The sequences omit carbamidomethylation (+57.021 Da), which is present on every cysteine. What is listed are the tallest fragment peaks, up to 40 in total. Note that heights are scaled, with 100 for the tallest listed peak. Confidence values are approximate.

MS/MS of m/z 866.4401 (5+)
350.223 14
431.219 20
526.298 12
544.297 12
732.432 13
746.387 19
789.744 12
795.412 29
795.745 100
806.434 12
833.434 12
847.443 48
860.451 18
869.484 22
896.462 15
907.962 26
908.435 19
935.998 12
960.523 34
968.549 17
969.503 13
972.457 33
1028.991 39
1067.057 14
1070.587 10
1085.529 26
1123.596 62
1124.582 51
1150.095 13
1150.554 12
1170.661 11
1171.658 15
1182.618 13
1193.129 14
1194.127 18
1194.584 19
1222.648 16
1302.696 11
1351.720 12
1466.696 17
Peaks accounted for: 972.457: b17(2+) | 1028.991: b18(2+) +L | 795.745: b21(3+) +TNI
Sequence: WQHLADLADFALAM[Oxidation]KDTLTNINNQSFNNFM[Oxidation]LRIGMNK 25%; else WQHLADLADFALAM[Oxidation]KDTLTNINNQSFNNFMLRIGM[Oxidation]NK 15%; else SRSAGDRWVDHKPASNM[Oxidation]QTETVMQPHVPHAITVSVANEK picked at isotope +1 5%; else WQHLADLADFALAMKDTLTNINNQSFNNFM[Oxidation]LRIGM[Oxidation]NK 5%; else anything else 50%
Neutral mass: 4327.164 Da

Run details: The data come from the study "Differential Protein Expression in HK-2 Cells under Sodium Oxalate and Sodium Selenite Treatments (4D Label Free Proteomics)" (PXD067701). In terms of species, the sample is from Homo sapiens. Peptides were generated by digestion with trypsin. Instrument = Q Exactive; fragmentation = HCD.